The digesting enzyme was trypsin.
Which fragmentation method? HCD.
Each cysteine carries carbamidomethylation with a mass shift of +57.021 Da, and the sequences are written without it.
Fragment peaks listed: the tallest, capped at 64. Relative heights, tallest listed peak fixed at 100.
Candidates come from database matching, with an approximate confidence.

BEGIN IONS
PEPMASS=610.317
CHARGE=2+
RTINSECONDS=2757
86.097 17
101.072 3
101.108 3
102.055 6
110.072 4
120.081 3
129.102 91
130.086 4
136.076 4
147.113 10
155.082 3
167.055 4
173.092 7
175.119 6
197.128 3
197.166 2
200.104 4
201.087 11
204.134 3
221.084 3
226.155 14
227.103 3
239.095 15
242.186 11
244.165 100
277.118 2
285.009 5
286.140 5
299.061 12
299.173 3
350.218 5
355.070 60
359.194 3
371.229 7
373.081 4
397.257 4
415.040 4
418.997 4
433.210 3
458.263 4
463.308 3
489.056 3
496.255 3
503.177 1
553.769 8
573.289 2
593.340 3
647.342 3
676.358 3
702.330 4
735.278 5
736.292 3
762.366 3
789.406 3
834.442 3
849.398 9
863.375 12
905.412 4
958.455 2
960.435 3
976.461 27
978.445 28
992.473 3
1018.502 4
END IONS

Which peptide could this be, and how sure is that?
1. IKEFEDVDPK, 0.99

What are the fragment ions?
86.097 (imm(L/I)); 101.108 (imm(K)); 102.055 (imm(E)); 120.081 (imm(F)); 129.102 (y1-H2O); 130.086 (y1-NH3); 147.113 (y1); 226.155 (y2-H2O); 242.186 (b2); 244.165 (y2); 277.118 (int. EF); 359.194 (y3); 371.229 (b3); 458.263 (y4); 553.769 (y9^2); 573.289 (y5); 647.342 (b5); 702.330 (y6); 762.366 (b6); 849.398 (y7); 958.455 (b8-H2O); 960.435 (y8-H2O); 976.461 (b8); 978.445 (y8)